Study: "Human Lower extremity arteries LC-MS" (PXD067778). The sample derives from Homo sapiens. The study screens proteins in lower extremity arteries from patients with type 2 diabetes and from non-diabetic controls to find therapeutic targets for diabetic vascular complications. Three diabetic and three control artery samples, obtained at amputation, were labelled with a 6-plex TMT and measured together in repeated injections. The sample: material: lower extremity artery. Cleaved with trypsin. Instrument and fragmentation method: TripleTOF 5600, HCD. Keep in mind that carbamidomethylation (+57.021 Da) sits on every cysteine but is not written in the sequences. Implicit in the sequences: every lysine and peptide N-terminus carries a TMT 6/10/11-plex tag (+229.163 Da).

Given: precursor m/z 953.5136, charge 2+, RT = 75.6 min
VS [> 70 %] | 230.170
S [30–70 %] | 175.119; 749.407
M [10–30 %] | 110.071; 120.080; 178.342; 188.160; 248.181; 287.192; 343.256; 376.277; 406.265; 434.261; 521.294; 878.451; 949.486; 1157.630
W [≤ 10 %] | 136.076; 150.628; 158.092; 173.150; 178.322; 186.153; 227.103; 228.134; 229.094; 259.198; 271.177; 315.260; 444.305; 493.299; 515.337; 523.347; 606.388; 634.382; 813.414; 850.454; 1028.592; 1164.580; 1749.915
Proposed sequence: GFSLDEATNLNGGLLR (confidence 0.99)
PTMs: only the fixed ones | Theoretical neutral mass: 1905.0159 Da | Matched intensity: 69% | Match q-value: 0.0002 | Source protein: Inter-alpha-trypsin inhibitor heavy chain H1 (ITIH1, P19827) | Taxon: Homo sapiens | Stretches of unproven order: T8-N9, L10-N11, G12-L15
Assigned peaks: 230.170: whole tag, 175.119: y1, 749.407: b5, 878.451: b6, 287.192: b1, 521.294: b3, 1157.630: y11, 406.265: a2, 434.261: b2, 120.080: imm F, 949.486: b7, 515.337: y5, 493.299: a3, 1028.592: y10, 850.454: a6, 271.177: y2-NH3, 229.094: internal NGG, 158.092: y1-NH3, 259.198: a1, 1164.580: b9, 606.388: a4, 228.134: internal NL, 634.382: b4